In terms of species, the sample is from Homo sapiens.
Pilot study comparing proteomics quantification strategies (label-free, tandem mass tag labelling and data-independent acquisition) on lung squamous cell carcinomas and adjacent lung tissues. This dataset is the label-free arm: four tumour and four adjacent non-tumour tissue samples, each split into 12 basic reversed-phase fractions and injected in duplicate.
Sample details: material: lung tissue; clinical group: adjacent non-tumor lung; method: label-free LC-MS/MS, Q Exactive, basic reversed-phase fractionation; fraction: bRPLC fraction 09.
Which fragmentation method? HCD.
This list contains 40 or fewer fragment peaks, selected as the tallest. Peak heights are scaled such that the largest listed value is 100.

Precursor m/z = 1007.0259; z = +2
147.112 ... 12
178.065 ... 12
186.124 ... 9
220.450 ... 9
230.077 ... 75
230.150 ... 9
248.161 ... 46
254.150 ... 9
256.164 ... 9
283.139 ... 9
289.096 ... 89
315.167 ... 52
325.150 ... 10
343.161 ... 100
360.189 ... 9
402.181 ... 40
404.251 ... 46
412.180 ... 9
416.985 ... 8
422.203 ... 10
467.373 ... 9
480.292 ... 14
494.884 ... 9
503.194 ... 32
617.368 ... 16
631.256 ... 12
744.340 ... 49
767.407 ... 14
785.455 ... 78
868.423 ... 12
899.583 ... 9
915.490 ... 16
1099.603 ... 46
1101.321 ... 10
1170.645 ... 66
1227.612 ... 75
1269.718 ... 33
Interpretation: (carb)-DAIC(cam)QLVAGKEPANVGVTK
ID confidence: confident
PTMs: carbamylation on the N-terminus and carbamidomethylation on C4; Molecular formula: C85H145N25O29S; Monoisotopic mass: 2012.0361 Da; Precursor mass error: +0.6 ppm; Matched intensity: 79%; Protein: Tubulin polymerization-promoting protein family member 3 (TPPP3, Q9BW30); Location: 97-115; Organism: Homo sapiens; Stretches of unproven order: D1-A2, G9-E11, P12-A13, N14-V15, G16-V17
Peak assignments:
  147.112 y1
  186.124 int(GK)
  230.077 b2
  230.150 y2-H2O
  248.161 y2
  256.164 int(VGV)
  283.139 int(PAN)
  289.096 int(C(cam)Q)
  315.167 a3
  325.150 b3-H2O
  343.161 b3
  402.181 int(IC(cam)Q)
  404.251 y4
  412.180 int(EPAN)
  503.194 b4
  617.368 y6
  631.256 b5
  744.340 b6
  785.455 y8
  1099.603 y11
  1170.645 y12
  1269.718 y13